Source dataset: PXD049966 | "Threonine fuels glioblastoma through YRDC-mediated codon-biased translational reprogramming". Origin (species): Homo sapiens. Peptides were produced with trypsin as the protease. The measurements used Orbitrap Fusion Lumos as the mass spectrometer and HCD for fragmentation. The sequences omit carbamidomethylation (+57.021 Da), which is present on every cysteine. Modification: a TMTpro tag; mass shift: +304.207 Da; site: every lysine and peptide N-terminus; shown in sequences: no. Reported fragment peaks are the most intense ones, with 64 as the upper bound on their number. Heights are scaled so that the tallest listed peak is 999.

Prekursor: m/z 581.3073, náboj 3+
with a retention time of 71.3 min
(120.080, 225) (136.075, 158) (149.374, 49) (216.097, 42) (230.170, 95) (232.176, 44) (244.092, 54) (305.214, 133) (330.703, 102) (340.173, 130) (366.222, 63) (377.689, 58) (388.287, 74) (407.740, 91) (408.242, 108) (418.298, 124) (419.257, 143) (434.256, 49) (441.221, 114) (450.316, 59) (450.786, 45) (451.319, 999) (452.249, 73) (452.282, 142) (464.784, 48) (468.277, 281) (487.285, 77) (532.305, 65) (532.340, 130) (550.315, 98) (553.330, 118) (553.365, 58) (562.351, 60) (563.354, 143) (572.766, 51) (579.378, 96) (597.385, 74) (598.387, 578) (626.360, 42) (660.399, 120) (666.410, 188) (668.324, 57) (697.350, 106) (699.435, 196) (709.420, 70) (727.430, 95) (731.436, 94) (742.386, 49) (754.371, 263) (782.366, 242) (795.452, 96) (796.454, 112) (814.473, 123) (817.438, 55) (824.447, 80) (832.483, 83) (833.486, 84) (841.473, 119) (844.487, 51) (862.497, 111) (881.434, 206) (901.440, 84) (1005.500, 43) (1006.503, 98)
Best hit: SGTM[Oxidation]GFNEFK
Confidence: 99%
Also possible: none in contention
Chemical formula: C65[13C]14H122N14[15N]4O23S
Precursor error: -0.1 ppm
Bonds covered: 7 of 9
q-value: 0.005
Protein: Sorcin (SRI, P30626)
Residues: 87-96
Organism: Homo sapiens
Precursor neutral mass: 1740.900 Da
Cleavage: one end was not made by the enzyme
Order taken from the database: S1-T3
Marked peaks:
mz,ion
120.080,imm F
305.214,tag ion
451.319,y1
532.305,b3-H2O
550.315,b3
598.387,y2
697.350,b4
709.420,y3-H2O
727.430,y3
754.371,b5
824.447,y4-NH3
841.473,y4
901.440,b6